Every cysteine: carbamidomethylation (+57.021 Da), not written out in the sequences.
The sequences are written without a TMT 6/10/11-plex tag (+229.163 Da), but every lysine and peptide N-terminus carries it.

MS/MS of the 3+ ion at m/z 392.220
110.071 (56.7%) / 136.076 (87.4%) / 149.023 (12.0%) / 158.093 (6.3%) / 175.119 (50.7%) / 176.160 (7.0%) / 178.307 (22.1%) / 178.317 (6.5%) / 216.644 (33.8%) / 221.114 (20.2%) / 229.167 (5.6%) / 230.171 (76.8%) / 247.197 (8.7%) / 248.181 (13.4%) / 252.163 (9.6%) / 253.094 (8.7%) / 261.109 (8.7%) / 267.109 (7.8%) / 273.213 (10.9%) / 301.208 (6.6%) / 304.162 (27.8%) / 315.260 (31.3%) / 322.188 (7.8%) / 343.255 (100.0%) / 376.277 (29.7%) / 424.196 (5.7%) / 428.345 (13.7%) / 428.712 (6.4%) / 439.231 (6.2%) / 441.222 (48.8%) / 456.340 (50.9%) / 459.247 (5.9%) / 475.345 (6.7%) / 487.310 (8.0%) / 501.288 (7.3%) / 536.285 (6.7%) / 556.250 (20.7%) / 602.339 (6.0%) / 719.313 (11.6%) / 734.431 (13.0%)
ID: LIYDHER
Match confidence: 99%
Runners-up: none
Elemental formula: C50[13C]4H84N13[15N]O15 | Monoisotopic mass: 1173.6345 Da | Cleavages seen: 6 of 6 | Residues whose order the peaks leave open: none
Peak assignments:
110.071 (56.7%) "H immonium" / 136.076 (87.4%) "Y immonium" / 149.023 (12.0%) "?" / 158.093 (6.3%) "y1-NH3" / 175.119 (50.7%) "y1" / 176.160 (7.0%) "?" / 178.307 (22.1%) "?" / 178.317 (6.5%) "?" / 216.644 (33.8%) "?" / 221.114 (20.2%) "y3++" / 229.167 (5.6%) "?" / 230.171 (76.8%) "intact tag" / 247.197 (8.7%) "?" / 248.181 (13.4%) "?" / 252.163 (9.6%) "?" / 253.094 (8.7%) "internal DH" / 261.109 (8.7%) "?" / 267.109 (7.8%) "internal HE" / 273.213 (10.9%) "?" / 301.208 (6.6%) "?" / 304.162 (27.8%) "y2" / 315.260 (31.3%) "a1" / 322.188 (7.8%) "?" / 343.255 (100.0%) "b1" / 376.277 (29.7%) "?" / 424.196 (5.7%) "y3-NH3" / 428.345 (13.7%) "a2" / 428.712 (6.4%) "?" / 439.231 (6.2%) "?" / 441.222 (48.8%) "y3" / 456.340 (50.9%) "b2" / 459.247 (5.9%) "?" / 475.345 (6.7%) "?" / 487.310 (8.0%) "?" / 501.288 (7.3%) "?" / 536.285 (6.7%) "?" / 556.250 (20.7%) "y4" / 602.339 (6.0%) "?" / 719.313 (11.6%) "y5" / 734.431 (13.0%) "b4"

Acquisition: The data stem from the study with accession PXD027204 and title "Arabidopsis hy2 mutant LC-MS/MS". Sample from Arabidopsis thaliana. Seedlings lysed in urea/SDS buffer, FASP digestion, TMT6 labelling, offline pre-fractionation on Ultimate 3000, nano-LC-MS/MS on Orbitrap Fusion Lumos with EASY-nLC; Proteome Discoverer 2.1 and Scaffold Q+. Sample details: strain: Col-4; material: seedlings; genotype: wild type; medium: half-strength Murashige and Skoog, 1% sucrose, agar; fraction: 5. Digestion of the proteins employed trypsin. Peptides were fragmented with HCD and the spectra were recorded on Orbitrap Fusion Lumos.